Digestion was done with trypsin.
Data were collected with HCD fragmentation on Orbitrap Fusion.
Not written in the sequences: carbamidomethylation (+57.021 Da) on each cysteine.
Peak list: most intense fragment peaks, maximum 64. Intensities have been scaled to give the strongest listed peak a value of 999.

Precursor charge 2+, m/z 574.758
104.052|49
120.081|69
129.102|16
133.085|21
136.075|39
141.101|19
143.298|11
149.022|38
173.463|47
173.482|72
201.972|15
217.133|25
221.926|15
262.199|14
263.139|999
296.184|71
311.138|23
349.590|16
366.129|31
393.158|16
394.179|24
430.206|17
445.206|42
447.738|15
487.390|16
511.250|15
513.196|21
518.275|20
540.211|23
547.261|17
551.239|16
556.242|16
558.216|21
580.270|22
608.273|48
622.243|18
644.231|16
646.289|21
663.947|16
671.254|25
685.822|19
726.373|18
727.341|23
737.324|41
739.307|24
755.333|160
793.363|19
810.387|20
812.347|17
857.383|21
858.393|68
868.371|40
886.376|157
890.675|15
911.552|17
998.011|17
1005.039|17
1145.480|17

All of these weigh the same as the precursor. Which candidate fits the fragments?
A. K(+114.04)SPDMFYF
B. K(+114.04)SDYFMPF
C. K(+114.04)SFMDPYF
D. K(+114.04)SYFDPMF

Candidate B.

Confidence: 95%
Assigned peaks: y2 at 263.139, b5 at 755.333, b6 at 886.376, imm. F at 120.081, imm. M at 104.052, b4 at 608.273, b3 at 445.206, b5-H2O at 737.324, b6-H2O at 868.371, imm. Y at 136.075, int(SDY) at 366.129, y3 at 394.179, a5 at 727.341, int(YF) at 311.138, a4 at 580.270, int(SDYF) at 513.196